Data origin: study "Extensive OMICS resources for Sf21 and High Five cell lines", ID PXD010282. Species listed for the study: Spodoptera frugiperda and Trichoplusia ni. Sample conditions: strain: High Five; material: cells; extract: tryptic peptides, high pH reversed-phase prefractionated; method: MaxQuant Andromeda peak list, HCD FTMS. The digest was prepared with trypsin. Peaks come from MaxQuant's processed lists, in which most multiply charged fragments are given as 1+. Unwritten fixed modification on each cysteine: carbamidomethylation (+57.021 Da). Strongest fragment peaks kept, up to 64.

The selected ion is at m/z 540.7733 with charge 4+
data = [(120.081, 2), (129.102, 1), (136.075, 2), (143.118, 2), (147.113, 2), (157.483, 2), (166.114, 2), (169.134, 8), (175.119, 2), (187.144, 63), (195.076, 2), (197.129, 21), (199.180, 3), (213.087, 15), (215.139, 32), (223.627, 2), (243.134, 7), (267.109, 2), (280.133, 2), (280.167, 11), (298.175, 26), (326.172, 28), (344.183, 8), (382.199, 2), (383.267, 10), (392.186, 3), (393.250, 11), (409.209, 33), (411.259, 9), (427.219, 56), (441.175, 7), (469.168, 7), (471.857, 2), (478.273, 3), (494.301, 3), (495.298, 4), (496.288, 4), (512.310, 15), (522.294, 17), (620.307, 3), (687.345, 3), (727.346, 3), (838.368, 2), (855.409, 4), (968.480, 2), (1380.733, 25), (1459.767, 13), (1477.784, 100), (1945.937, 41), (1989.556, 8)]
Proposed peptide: TLSDEHPPLYYALVDDRR, probability 90%
Molecular formula: C96H146N26O31; Precursor mass error: -0.3 ppm; Intensity explained: 50%; Bonds covered: 7 of 17; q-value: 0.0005; Residues whose order the peaks leave open: T1-L2, D4-H6, P8-D15
Identified fragments: 136.075 is immonium Y | 166.114 is y2(2+) | 175.119 is y1 | 187.144 is a2 | 197.129 is b2-18 | 215.139 is b2 | 223.627 is y3(2+) | 267.109 is internal-EH | 469.168 is internal-SDEH | 620.307 is y15(3+) | 1380.733 is y11 | 1459.767 is y12-18 | 1477.784 is y12 | 1945.937 is y16